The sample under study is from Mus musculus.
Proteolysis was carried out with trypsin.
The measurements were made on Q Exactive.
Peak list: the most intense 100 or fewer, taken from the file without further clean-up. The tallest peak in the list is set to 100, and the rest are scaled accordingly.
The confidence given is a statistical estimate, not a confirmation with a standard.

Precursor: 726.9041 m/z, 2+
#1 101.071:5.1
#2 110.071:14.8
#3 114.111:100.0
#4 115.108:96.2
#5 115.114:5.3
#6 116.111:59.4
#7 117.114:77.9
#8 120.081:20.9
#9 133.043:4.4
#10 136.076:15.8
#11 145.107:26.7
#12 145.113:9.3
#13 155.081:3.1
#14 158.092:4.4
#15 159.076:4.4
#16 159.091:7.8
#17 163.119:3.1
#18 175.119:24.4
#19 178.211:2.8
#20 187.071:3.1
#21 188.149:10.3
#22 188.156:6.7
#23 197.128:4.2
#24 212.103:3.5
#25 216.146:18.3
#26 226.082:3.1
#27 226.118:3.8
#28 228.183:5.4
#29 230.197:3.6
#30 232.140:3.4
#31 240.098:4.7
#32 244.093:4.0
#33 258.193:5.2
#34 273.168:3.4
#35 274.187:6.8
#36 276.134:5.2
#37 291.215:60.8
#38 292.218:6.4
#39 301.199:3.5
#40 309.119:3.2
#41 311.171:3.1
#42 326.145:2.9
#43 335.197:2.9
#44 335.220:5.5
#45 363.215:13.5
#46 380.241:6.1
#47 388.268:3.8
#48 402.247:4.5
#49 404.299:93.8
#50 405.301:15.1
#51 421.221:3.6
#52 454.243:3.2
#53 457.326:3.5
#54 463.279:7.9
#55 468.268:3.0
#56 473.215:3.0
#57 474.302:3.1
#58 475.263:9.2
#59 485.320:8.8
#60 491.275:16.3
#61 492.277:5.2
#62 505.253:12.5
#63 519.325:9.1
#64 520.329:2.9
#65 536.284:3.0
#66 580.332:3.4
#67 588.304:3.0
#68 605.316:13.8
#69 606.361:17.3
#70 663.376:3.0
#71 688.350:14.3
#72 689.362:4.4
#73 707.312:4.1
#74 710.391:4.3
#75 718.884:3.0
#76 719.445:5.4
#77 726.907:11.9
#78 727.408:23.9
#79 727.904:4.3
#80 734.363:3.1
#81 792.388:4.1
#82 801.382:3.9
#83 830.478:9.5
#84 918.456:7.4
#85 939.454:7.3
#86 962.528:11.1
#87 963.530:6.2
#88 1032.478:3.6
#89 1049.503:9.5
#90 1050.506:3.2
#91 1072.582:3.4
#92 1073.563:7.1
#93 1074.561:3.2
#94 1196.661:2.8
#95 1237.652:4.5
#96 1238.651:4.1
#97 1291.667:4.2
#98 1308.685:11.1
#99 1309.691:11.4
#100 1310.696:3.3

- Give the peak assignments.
  291.215 y1, 404.299 y2, 519.325 y3, 606.361 y4, 719.445 y5, 962.528 y7, 1237.652 y9, 216.146 b1, 363.215 b2, 491.275 b3, 605.316 b4, 734.363 b5, 1049.503 b8, 274.187 y1-NH3, 830.478 y6-H2O, 1072.582 y8-H2O, 1073.563 y8-NH3, 1032.478 b8-NH3, 188.149 a1, 335.220 a2, 463.279 a3, 226.082 int(NT(fo)-H2O), 244.093 int(NT(fo)), 276.134 int(FQ), 101.071 Imm-Q, 120.081 Imm-F, 114.111 reporter ion, 115.108 reporter ion, 115.114 reporter ion, 116.111 reporter ion, 117.114 reporter ion, 292.218 y1 M+1, 405.301 y2 M+1, 492.277 b3 M+1, 520.329 y3 M+1, 963.530 y7 M+1, 1050.506 b8 M+1, 1074.561 y8-NH3 M+1, 1238.651 y9 M+1

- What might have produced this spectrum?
  (itraq4)-AFQNT(fo)LSDLK(itraq4) (0.90)

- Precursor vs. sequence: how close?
  Error in ppm: +5.0 (calculated m/z 726.9005).